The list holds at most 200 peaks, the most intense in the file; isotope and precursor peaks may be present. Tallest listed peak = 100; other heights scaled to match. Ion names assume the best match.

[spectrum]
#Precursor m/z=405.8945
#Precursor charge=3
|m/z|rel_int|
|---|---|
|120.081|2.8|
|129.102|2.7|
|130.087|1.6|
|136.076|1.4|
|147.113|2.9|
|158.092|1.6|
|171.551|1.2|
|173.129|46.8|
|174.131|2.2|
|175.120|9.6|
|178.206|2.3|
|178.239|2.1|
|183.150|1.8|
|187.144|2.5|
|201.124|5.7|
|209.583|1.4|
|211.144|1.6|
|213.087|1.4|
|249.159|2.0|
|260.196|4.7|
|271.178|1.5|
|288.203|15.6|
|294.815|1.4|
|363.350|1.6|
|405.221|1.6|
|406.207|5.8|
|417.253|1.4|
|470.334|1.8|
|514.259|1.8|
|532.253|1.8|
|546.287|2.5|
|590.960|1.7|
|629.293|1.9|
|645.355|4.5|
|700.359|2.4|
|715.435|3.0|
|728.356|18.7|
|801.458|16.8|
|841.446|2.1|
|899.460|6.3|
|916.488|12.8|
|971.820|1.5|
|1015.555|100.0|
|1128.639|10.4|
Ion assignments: 175.120 = y1 +R, 288.203 = y2 +L, 546.287 = y4 +EE, 645.355 = y5 +V, 801.458 = y6 +R, 916.488 = y7 +D, 1015.555 = y8 +V, 1128.639 = y9 +L, 201.124 = b2 +SL, 158.092 = y1-NH3, 271.178 = y2-NH3, 899.460 = y7-NH3, 173.129 = a2, 514.259 = int. RVEE, 174.131 = a2 iso1
Putative peptide: SLVDRVEELR
Estimated confidence: 99%
Elemental formula: C51H90N16O18
Bond coverage: 8 of 9
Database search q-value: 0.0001
Protein match: ELMO domain-containing protein 2 (LOC113500697, A0A7E5W9Q4)
Neutral mass: 1214.662 Da
Residues the ladder does not order: none

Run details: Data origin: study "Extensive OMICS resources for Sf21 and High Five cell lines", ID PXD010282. Species in the dataset: Spodoptera frugiperda and Trichoplusia ni. The sample: strain: High Five; material: cells; extract: tryptic peptides, high pH reversed-phase prefractionated; method: MaxQuant Andromeda peak list, HCD FTMS. The proteins had been digested by trypsin. The peak lists were processed by MaxQuant, which moves fragments of known charge to their 1+ m/z.